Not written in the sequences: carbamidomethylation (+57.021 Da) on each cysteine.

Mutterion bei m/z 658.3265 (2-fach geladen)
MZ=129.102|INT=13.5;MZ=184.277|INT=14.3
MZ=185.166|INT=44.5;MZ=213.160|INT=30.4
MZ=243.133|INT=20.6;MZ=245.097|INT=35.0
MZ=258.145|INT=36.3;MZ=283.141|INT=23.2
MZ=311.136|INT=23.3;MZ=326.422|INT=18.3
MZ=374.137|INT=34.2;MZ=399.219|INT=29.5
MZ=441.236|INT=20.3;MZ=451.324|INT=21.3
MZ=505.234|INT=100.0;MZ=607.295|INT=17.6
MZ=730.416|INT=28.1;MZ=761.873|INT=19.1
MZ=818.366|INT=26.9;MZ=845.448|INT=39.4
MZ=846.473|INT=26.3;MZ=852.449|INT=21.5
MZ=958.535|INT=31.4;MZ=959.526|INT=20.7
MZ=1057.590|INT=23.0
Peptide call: VIEGVDPTPM[Oxidation]EL - 0.75
Interpreted peaks:
185.166	a(2)
213.160	b(2)
243.133	y(2)-H2O
374.137	internal-PM[Oxidation]E
399.219	b(4)
441.236	y(4)-CH4SO
505.234	y(4)
818.366	y(7)

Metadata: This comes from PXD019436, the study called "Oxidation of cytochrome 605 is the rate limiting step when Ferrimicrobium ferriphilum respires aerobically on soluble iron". The sample was prepared from Ferrimicrobium acidiphilum DSM 19497. Experimental condition: strain: DSM 19497; material: cells. Enzyme: trypsin. Peptides were fragmented with HCD and the spectra were recorded on Orbitrap Fusion.